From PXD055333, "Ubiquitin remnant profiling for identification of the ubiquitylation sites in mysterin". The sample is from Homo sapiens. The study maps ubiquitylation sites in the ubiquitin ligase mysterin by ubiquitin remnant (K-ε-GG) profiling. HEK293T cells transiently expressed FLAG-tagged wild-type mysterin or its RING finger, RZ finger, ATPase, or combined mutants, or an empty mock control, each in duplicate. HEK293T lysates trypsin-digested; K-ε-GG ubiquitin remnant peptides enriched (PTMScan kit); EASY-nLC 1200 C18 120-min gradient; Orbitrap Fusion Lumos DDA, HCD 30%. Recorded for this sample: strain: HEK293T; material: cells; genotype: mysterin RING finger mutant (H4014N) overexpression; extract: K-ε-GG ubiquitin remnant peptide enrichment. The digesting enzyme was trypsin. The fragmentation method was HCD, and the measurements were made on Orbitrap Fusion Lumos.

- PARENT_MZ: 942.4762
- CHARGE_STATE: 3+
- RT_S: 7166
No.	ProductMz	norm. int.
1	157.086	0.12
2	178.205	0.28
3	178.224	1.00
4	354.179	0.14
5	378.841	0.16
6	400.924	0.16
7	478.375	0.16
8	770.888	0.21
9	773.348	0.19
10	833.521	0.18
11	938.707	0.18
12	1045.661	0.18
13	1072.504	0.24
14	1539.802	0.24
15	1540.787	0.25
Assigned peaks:
| m/z | ion |
|---|---|
| 773.348 | y6 |
| 1072.504 | y8 |
| 1539.802 | y13 |
| 354.179 | b2 |
Assignment: [-17.0265]-QK[+114.0429]VFLEELMAPVASIWLSQDMHR, low, 60%
Measured neutral mass: 2824.407 Da